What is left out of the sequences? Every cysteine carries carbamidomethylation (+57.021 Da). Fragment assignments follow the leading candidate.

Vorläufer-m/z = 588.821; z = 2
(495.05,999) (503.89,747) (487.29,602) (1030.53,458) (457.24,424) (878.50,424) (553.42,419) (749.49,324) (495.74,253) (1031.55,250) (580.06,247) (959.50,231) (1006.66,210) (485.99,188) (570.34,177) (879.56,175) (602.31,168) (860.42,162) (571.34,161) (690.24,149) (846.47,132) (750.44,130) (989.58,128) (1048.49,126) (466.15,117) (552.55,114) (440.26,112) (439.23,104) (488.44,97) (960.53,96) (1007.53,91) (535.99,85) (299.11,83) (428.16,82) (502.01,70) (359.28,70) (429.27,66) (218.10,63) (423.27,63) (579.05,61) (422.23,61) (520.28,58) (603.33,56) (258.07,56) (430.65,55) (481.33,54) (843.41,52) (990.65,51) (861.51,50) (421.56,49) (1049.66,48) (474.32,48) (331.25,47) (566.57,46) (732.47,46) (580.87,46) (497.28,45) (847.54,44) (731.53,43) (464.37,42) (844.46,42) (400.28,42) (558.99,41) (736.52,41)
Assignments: y8²⁺ 503.89, y4 487.29, b9 1030.53, y7 878.50, y9²⁺ 553.42, y6 749.49, b9 13C 1031.55, p-H2O²⁺ 580.06, b8 959.50, y8 1006.66, y7 13C 879.56, y5 602.31, y7-H2O 860.42, b6 690.24, b7 846.47, y6 13C 750.44, y8-NH3 989.58, y4 13C 488.44, b8 13C 960.53, y8 13C 1007.53, b3 299.11, b4 428.16, y2 218.10, y5 13C 603.33, y8-NH3 13C 990.65, y3 331.25, y6-NH3 732.47, b7 13C 847.54, y6-H2O 731.53, a4 400.28
Hits:
1. AVQEFDRLAK: firm
PTMs: none
Molecular formula: C52H85N15O16
Calculated monoisotopic mass: 1175.6299 Da
Explained intensity: 59%
Bonds covered: 9 of 9
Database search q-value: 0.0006
Species: Bacillus subtilis
Neutral mass: 1175.627 Da
Cleavage: one end was not made by the enzyme
Residues whose order the peaks leave open: none

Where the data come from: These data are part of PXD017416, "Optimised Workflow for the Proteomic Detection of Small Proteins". Derived from Bacillus subtilis subsp. subtilis str. 168. Sample details: strain: 168 trp+; material: cells (intracellular proteins); extract: Lys-C digest; method: LTQ Orbitrap Elite, CID. For these spectra the fragmentation method was CID. Fragment masses are of low resolution, good to about 0.5 m/z.